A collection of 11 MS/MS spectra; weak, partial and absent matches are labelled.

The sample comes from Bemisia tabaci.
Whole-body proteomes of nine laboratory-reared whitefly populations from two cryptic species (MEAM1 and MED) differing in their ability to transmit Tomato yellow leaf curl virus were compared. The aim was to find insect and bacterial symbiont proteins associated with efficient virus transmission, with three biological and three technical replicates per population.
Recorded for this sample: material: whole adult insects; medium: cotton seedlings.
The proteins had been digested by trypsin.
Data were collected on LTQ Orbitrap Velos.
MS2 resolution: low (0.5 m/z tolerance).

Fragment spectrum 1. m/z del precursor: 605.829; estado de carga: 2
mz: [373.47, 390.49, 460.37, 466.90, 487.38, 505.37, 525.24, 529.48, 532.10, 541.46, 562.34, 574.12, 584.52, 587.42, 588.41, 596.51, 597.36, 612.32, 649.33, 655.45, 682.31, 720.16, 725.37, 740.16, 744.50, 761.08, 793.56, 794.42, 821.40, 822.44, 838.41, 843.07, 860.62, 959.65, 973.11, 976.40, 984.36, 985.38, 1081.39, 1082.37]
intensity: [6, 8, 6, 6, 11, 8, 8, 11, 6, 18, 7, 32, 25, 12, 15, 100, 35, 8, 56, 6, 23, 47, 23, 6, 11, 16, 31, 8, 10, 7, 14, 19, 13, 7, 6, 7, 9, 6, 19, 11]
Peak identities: y9++ at 541.46 | b5 at 587.42 | prec-H2O++ at 596.51 | y6 at 720.16 | y7 at 821.40 | y7 M+1 at 822.44 | b8 at 976.40 | y8 at 984.36 | y8 M+1 at 985.38 | y9 at 1081.39 | y9 M+1 at 1082.37
Candidate sequences:
1. KPYTPEFLSK via the M+1 peak (confidence 99%)
Modifications: none

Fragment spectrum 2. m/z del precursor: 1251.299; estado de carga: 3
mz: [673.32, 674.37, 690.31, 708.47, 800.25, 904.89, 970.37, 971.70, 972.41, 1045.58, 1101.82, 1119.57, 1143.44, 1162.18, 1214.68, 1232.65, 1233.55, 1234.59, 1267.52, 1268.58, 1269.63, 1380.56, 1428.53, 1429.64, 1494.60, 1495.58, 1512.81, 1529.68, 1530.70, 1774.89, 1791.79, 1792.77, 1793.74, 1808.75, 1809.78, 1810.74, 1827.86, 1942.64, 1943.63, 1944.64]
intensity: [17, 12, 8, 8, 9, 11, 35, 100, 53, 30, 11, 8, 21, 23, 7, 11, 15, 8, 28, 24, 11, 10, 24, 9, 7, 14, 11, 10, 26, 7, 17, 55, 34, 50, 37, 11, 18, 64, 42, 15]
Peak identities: b17++ at 904.89 | y16++ at 971.70 | y9 at 1143.44 | y20++ at 1162.18 | b13 at 1428.53 | b13 M+1 at 1429.64 | b17-NH3 at 1791.79 | b17 at 1808.75 | b17 M+1 at 1809.78 | y16 at 1942.64 | y16 M+1 at 1943.63
Candidate sequences:
1. KLIGDPNLEFVAMPALVPPEVMMDPQWQSQIEK via the M+1 peak (confidence 40%)
2. KLIGDPN(+0.98)LEFVAMPALVPPEVMMDPQWQSQIEK (confidence 15%)

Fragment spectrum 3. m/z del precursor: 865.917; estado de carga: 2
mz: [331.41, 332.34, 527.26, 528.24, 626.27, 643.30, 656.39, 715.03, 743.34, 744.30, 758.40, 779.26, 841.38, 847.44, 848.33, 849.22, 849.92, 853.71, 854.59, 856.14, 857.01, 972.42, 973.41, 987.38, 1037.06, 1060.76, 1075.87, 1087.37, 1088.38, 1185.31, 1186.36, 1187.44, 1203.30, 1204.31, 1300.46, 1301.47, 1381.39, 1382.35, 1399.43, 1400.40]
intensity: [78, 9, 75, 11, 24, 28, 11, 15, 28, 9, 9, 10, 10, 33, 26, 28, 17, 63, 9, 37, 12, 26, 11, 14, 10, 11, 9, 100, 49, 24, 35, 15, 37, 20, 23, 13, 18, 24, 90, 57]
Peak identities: y3 at 331.41 | y5 at 527.26 | y5 M+1 at 528.24 | b6-NH3 at 626.27 | b6 at 643.30 | y6 at 656.39 | y13++ at 715.03 | y7 at 743.34 | y7 M+1 at 744.30 | b7 at 758.40 | y14++ at 779.26 | b8-H2O at 841.38 | prec-H2O++ at 856.14 | y9 at 972.42 | y9 M+1 at 973.41 | b9 at 987.38 | y10 at 1087.37 | y10 M+1 at 1088.38 | b11-H2O at 1185.31 | y11 at 1186.36 | y11 M+1 at 1187.44 | b11 at 1203.30 | b11 M+1 at 1204.31 | y12 or b12 at 1300.46 | b13-H2O at 1381.39 | b13 at 1399.43 | b13 M+1 at 1400.40
Candidate sequences:
1. TAEQNVDTQSEPVPSK via the M+1 peak (confidence 99%)
Modifications: none

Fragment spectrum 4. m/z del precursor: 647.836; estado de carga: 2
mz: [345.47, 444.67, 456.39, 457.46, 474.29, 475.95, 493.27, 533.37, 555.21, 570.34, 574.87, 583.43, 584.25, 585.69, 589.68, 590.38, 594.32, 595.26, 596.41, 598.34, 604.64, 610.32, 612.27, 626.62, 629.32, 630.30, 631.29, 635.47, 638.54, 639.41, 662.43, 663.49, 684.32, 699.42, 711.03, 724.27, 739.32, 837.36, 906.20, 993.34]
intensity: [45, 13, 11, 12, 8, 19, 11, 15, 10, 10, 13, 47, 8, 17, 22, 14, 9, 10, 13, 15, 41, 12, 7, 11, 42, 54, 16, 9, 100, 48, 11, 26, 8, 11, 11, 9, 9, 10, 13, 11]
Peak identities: y4 at 457.46 | y8++ at 475.95 | y9++ at 533.37 | y5 at 570.34 | b5 at 595.26 | prec-H2O++ at 638.54 | y6 at 699.42 | b6 at 724.27 | b7 at 837.36 | b8 at 993.34
Candidate sequences:
1. DLDNHEIRPGK via the M+1 peak (confidence 99%)
Modifications: none

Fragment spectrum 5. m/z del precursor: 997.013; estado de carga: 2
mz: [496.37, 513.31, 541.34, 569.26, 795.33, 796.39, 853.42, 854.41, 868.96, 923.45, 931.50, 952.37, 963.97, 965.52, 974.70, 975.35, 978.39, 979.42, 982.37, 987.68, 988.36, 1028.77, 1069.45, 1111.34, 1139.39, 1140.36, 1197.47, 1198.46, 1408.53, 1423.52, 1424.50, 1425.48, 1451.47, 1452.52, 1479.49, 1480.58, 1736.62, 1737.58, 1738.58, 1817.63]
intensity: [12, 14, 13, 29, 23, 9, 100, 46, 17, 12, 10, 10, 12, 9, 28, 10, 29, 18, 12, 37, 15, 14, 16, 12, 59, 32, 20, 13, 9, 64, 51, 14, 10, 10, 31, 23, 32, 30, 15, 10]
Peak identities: y4 at 513.31 | a5 at 541.34 | b5 at 569.26 | b7 at 795.33 | b7 M+1 at 796.39 | y8 at 853.42 | y8 M+1 at 854.41 | y16++ at 868.96 | b8 at 923.45 | y9-NH3 at 965.52 | y9 at 982.37 | prec-H2O++ at 987.68 | prec-NH3++ at 988.36 | y10 at 1069.45 | a10 at 1111.34 | b10 at 1139.39 | b10 M+1 at 1140.36 | y11 at 1197.47 | y11 M+1 at 1198.46 | b13 at 1408.53 | y13 at 1423.52 | y13 M+1 at 1424.50 | b14 at 1479.49 | b14 M+1 at 1480.58 | y16 at 1736.62 | y16 M+1 at 1737.58 | b17 at 1817.63
Candidate sequences:
1. VRPSEPEQSEPTAAPQLR via the M+1 peak (confidence 99%)
Modifications: none

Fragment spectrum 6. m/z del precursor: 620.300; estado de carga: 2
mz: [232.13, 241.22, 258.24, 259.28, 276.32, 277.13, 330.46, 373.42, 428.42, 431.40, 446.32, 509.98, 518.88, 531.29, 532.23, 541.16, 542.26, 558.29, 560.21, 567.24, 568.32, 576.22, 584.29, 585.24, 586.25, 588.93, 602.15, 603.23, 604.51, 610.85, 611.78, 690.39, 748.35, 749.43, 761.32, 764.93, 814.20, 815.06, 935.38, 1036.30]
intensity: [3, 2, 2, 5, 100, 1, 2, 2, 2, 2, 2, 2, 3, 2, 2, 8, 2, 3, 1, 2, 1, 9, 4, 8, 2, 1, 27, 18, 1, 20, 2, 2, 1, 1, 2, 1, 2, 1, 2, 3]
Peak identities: y2-H2O at 258.24 | y2 at 276.32 | y10++ at 518.88 | y11++ at 584.29 | y5-H2O at 585.24 | prec-H2O++ at 610.85 | y10 at 1036.30
Candidate sequences:
1. AMTSSASDLVEK via the M+1 peak (confidence 99%)
Modifications: none

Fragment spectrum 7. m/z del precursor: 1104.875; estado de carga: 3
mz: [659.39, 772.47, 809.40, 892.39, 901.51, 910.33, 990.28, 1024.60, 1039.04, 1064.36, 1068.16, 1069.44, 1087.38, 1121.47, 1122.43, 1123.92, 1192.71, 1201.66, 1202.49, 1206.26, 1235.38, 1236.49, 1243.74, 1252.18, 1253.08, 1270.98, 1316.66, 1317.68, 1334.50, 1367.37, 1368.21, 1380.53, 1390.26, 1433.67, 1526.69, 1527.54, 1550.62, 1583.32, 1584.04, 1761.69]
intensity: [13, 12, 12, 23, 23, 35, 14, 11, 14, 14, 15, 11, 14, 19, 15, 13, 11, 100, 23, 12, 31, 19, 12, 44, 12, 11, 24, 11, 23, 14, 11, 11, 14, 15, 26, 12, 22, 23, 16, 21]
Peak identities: y6 at 659.39 | y7 at 772.47 | y8 at 901.51 | b8 at 910.33 | b9-NH3 at 990.28 | y19++ at 1024.60 | b19++ at 1039.04 | y9 at 1064.36 | y10 at 1121.47 | y10 M+1 at 1122.43 | y22++ at 1201.66 | b22++ at 1206.26 | y11 at 1235.38 | y23++ at 1252.18 | b23++ at 1270.98 | y24++ at 1316.66 | y12 at 1334.50 | y25++ at 1390.26 | y26++ at 1433.67 | b28++ at 1526.69 | y14 at 1550.62 | b29++ at 1583.32 | b16 at 1761.69
Candidate sequences:
1. AFQVSFETPEQAQQAVSEVNGYEIDGNILK via the M+1 peak (confidence 90%)
Modifications: none

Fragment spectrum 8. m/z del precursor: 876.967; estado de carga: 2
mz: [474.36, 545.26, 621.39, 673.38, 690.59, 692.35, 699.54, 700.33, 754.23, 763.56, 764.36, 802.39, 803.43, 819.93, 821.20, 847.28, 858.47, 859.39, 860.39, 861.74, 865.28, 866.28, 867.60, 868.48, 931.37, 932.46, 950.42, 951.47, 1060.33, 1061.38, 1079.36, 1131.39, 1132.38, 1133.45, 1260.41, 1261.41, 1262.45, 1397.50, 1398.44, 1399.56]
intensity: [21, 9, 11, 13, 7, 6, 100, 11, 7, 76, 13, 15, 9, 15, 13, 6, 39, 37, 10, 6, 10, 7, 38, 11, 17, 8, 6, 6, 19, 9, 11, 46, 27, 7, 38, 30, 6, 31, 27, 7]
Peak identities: y5 at 545.26 | y6 at 673.38 | b6 at 692.35 | y12++ at 699.54 | y13++ at 763.56 | y7 at 802.39 | y7 M+1 at 803.43 | y14++ at 819.93 | b7 at 821.20 | prec-H2O++ at 867.60 | y8 at 931.37 | y8 M+1 at 932.46 | b8 at 950.42 | y9 at 1060.33 | b9 at 1079.36 | y10 at 1131.39 | y10 M+1 at 1132.38 | y11 at 1260.41 | y11 M+1 at 1261.41 | y12 at 1397.50 | y12 M+1 at 1398.44
Candidate sequences:
1. ILKHEAEEEKAEVAR via the M+1 peak (confidence 99%)
Modifications: none

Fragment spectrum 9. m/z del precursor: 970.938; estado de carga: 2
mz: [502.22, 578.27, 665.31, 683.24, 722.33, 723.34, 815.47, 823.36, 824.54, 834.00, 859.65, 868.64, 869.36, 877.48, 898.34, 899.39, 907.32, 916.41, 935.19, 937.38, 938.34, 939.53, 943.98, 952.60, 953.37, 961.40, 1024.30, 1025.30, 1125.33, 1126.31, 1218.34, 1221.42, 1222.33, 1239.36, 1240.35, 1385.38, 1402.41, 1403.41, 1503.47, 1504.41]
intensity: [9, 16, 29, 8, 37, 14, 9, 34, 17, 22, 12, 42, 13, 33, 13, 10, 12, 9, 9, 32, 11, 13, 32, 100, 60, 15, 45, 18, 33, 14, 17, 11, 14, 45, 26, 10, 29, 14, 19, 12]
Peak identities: y5 at 578.27 | y6 at 665.31 | b6-H2O at 683.24 | y7 at 722.33 | y7 M+1 at 723.34 | y8 at 823.36 | y8 M+1 at 824.54 | y15++ at 834.00 | y16++ at 877.48 | b8-H2O at 898.34 | b8-H2O M+1 at 899.39 | b8 at 916.41 | y9 at 937.38 | y9 M+1 at 938.34 | prec-H2O++ at 961.40 | y10 at 1024.30 | y10 M+1 at 1025.30 | y11 at 1125.33 | y11 M+1 at 1126.31 | b11 at 1218.34 | y12-H2O at 1221.42 | y12-NH3 at 1222.33 | y12 at 1239.36 | y12 M+1 at 1240.35 | y13-NH3 at 1385.38 | y13 at 1402.41 | y13 M+1 at 1403.41 | y14 at 1503.47 | y14 M+1 at 1504.41
Candidate sequences:
1. SVSYTYNTSNTGSTNTSR via the M+1 peak (confidence 99%)
Modifications: none

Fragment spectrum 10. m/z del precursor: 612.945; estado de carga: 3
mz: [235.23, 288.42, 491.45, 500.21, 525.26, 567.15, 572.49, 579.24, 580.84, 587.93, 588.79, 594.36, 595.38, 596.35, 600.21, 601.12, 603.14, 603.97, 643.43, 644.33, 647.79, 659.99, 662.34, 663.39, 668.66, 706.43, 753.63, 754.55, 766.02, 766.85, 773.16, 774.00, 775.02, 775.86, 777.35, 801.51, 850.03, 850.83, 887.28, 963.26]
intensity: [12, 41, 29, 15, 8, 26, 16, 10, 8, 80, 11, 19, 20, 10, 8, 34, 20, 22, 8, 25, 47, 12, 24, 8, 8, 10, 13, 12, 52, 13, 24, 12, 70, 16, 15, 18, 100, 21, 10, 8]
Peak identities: b2 at 235.23 | y2 at 288.42 | y4 at 500.21 | y15+++ at 567.15 | y10++ at 587.93 | b6-H2O at 644.33 | b12-H2O++ at 659.99 | b6 at 662.34 | b6 M+1 at 663.39 | b12++ at 668.66 | b14-H2O++ at 766.02 | b14++ at 775.02 | y6 at 777.35 | y14++ at 801.51 | y15++ at 850.03 | y8 at 963.26
Candidate sequences:
1. HPSKPDPNGEC(+45.99)QPDLR via the M+1 peak (confidence 90%)
Modifications: methylthio (MMTS) blocking on C11

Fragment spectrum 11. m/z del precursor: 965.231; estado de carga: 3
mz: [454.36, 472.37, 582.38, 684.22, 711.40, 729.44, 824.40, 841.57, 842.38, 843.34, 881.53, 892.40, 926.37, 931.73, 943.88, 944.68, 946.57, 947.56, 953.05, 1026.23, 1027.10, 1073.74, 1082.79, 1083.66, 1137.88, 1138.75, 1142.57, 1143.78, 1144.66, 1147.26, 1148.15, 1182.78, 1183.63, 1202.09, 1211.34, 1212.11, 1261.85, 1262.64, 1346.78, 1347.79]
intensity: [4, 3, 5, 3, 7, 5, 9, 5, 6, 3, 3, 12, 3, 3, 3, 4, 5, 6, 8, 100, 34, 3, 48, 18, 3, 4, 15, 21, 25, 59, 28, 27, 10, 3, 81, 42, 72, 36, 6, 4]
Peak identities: b5 at 472.37 | b7-H2O at 582.38 | b8 at 729.44 | b9-H2O at 824.40 | y24+++ at 841.57 | b9 at 842.38 | b9 M+1 at 843.34 | y8 at 946.57 | y19++ at 1026.23 | y20-H2O++ at 1073.74 | y20++ at 1082.79 | y10 at 1142.57 | y21++ at 1147.26 | y22++ at 1182.78 | y23-H2O++ at 1202.09 | y23++ at 1211.34 | y24++ at 1261.85 | y26++ at 1346.78
Candidate sequences:
1. VTGLTGAEIPSELVAIAKPVLTTPVFLR via the M+1 peak (confidence 90%)
Modifications: none